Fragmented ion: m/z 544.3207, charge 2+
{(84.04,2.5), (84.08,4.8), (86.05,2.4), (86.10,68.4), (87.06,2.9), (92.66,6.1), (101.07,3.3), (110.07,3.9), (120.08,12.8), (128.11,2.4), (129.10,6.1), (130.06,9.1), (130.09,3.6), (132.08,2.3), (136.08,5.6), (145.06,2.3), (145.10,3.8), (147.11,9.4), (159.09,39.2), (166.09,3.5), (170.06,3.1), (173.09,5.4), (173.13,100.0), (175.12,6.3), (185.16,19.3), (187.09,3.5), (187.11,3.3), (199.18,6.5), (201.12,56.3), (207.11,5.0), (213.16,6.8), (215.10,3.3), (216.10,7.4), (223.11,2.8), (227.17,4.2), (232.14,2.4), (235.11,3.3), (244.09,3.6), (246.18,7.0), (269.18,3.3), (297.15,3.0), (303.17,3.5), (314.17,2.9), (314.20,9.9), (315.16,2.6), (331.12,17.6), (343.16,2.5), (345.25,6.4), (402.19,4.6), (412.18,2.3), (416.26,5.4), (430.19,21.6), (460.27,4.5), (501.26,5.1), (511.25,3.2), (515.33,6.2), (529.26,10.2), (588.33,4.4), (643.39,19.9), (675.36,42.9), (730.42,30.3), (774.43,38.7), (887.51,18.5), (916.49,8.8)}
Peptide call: SLIVSQDVVK, 99%
Modified residues: none | Elemental formula: C48H86N12O16 | Calculated monoisotopic mass: 1086.6285 Da | Bonds covered: 8 of 9 | Peptide ends: one end was not made by the enzyme
What each peak is: 173.13 (a2), 86.10 (imm L/I), 201.12 (b2), 675.36 (y6), 774.43 (y7), 430.19 (internal-VSQD), 185.16 (internal-IV-CO), 887.51 (y8), 331.12 (internal-SQD), 314.20 (b3), 147.11 (y1), 216.10 (internal-SQ), 246.18 (y2), 213.16 (internal-IV), 199.18 (internal-LI-CO), 345.25 (y3), 129.10 (y1-H2O), 84.08 (imm K-NH3), 460.27 (y4), 588.33 (y5), 227.17 (internal-LI), 244.09 (internal-QD), 130.09 (y1-NH3), 101.07 (imm Q), 215.10 (internal-DV), 187.11 (internal-VS), 297.15 (internal-VSQ-H2O), 314.17 (internal-DVV), 315.16 (internal-VSQ), 343.16 (internal-QDV), 84.04 (imm Q-NH3)

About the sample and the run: Organism of origin: Homo sapiens. Sample conditions: material: saliva. The protease used was trypsin. Instrument: Q Exactive (fragmentation by HCD).